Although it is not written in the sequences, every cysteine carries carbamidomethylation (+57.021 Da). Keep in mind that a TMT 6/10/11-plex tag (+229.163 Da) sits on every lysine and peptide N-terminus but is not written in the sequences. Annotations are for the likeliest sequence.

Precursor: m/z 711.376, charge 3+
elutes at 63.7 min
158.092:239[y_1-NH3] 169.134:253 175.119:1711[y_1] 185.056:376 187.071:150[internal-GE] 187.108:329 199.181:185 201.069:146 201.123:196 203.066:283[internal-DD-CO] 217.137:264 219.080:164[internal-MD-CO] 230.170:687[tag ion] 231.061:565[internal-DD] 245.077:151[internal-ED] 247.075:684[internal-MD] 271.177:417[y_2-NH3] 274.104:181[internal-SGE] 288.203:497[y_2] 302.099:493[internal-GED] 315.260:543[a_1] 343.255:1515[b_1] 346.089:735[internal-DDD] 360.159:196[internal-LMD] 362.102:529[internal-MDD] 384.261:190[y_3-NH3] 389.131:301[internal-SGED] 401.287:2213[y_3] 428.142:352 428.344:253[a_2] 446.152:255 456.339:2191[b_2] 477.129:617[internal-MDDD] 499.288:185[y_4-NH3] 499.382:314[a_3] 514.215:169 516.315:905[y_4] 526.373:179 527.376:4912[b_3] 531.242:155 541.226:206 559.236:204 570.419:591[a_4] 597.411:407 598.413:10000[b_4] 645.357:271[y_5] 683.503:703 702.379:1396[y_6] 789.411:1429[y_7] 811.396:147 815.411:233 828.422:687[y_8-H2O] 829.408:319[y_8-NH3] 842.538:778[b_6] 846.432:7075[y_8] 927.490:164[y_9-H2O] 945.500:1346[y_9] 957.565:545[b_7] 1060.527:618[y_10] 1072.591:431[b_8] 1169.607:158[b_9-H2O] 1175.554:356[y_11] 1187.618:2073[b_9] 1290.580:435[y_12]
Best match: LLAALMDDDVGSGEDLLR
How sure: high, 99%
Modifications: only the fixed ones | Theoretical neutral mass: 2131.1034 Da | Cleavages seen: 16 of 17 | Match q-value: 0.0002 | Taxon: Rattus norvegicus | Residues the ladder does not order: L5-M6

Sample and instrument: Material from Rattus norvegicus was analysed. Recorded for this sample: material: whole brain. Proteolysis was carried out with trypsin. Spectra were acquired by HCD fragmentation; the instrument was Orbitrap Fusion.